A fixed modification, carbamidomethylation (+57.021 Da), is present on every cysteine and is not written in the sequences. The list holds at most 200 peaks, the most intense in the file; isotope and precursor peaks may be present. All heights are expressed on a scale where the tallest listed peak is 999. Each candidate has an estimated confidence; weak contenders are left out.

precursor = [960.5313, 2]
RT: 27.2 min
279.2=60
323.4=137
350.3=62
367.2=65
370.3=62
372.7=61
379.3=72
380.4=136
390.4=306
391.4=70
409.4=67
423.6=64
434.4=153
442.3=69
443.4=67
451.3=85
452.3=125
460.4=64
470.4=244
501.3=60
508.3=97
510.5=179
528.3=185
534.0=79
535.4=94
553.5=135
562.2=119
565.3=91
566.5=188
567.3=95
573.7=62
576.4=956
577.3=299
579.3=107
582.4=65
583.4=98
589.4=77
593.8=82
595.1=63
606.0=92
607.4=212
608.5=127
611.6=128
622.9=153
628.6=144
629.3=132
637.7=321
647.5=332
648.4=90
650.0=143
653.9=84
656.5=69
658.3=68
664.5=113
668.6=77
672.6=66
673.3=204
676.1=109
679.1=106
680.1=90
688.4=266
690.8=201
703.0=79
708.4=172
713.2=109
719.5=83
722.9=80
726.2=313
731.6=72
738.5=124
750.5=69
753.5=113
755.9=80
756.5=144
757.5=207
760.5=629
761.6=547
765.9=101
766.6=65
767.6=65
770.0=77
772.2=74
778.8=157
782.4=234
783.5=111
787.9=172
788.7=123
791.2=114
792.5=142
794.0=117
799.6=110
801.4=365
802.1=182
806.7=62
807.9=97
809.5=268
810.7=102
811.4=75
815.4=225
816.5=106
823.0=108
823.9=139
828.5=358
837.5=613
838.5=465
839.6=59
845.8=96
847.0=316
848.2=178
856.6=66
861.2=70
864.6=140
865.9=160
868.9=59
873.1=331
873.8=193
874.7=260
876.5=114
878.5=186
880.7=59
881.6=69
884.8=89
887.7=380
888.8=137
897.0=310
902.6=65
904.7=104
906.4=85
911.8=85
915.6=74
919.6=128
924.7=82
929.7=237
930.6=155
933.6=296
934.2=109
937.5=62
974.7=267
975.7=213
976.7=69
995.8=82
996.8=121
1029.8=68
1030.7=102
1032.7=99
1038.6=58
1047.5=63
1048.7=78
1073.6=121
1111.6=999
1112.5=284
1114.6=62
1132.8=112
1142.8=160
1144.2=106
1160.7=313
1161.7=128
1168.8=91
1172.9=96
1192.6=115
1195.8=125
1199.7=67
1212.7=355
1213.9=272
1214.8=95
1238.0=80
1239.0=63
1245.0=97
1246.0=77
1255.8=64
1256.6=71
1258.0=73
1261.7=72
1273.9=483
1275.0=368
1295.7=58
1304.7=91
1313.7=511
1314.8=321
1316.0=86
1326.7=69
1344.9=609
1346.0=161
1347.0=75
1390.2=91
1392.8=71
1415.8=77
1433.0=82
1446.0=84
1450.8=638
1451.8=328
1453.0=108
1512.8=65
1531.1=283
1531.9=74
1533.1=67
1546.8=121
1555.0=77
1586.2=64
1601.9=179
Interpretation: KVLEHTTHTLLAGEAATK, probability 0.99
Modifications: none
Calculated monoisotopic mass: 1919.0476 Da
Cleavages seen: 12 of 17
Precursor neutral mass: 1919.048 Da
Order not shown by the fragments: K1-V2, L3-E4, G13-E14, A16-K18
Fragment ions: 1111.6 is y11+, 576.4 is y6+, 1450.8 is y14+, 760.5 is y8+, 1344.9 is b12+, 1313.7 is y13+, 1273.9 is b11+, 887.7 is b17++ or y17-H2O++, 1275.0 is b11+ M+1, 1212.7 is y12+, 647.5 is y7+, 1451.8 is y14+ M+1, 637.7 is b11++, 1314.8 is y13+ M+1, 847.0 is y16++, 1160.7 is b10+, 726.2 is y14++, 390.4 is y4+, 577.3 is y6+ M+1, 1112.5 is y11+ M+1, 1213.9 is y12+ M+1, 809.5 is b7+, 974.7 is y10+, 470.4 is b4+, 929.7 is b8-NH3+, 607.4 is b5+, 873.8 is y9+, 1601.9 is b15+, 708.4 is b6+, 1346.0 is b12+ M+1, 1142.8 is b10-H2O+, 930.6 is b8-NH3+ M+1, 792.5 is b7-NH3+, 323.4 is b3-H2O+, 1161.7 is b10+ M+1, 452.3 is b4-H2O+, 1030.7 is b9-NH3+, 648.4 is y7+ M+1, 589.4 is b5-H2O+, 391.4 is y4+ M+1, 1326.7 is b12-H2O+, 1029.8 is b9-H2O+, 856.6 is y9-NH3+, 1512.8 is b14-H2O+, 1255.8 is b11-H2O+, 501.3 is y5-H2O+, 1295.7 is y13-H2O+

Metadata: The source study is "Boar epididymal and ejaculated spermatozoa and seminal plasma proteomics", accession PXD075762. The sample derives from Sus scrofa domesticus. Experimental condition: strain: Pietrain; material: epididymal spermatozoa; health: mature fertile; fraction: gel band 15; extract: SDS extraction, SDS-PAGE in-gel tryptic digest. Enzymatic digestion was performed using trypsin. Instrument and fragmentation method: LTQ Orbitrap Velos, CID. Fragment masses are of low resolution, good to about 0.5 m/z.